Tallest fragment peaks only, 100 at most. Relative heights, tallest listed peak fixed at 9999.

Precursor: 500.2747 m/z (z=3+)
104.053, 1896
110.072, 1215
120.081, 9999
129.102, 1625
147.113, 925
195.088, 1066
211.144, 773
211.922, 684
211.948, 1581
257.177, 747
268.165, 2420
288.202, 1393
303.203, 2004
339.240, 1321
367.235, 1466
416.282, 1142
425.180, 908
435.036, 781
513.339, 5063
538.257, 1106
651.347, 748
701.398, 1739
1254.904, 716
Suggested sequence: SE[Methyl]HGLLFGMPIGVK
Probability: 85%
Not ruled out: -
Calculated mass: 1497.8014 Da
Precursor mass error: +0.6 ppm
Backbone bonds with an ion: 8 of 13
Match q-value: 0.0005
Protein: Glutamyl-tRNA(Gln) amidotransferase subunit A (gatA, O06491)
Taxon: Bacillus subtilis
Marked peaks: y1 at 147.113; y3 at 303.203; y4 at 416.282; y5 at 513.339; y5++ at 257.177; y7 at 701.398; b4 at 425.180; b5 at 538.257; b6 at 651.347; y1-H2O at 129.102; internal HG at 195.088; internal PI at 211.144; internal PIG at 268.165; internal PIGV at 367.235; imm M at 104.053; imm H at 110.072; imm F at 120.081

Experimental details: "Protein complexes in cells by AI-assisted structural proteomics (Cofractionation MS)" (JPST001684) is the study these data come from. Species: Bacillus subtilis subsp. subtilis str. 168. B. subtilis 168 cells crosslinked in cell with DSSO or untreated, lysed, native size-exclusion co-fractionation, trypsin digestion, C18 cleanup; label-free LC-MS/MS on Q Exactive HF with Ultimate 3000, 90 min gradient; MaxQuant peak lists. The sample: strain: 168. The peptides come from proteins digested with trypsin.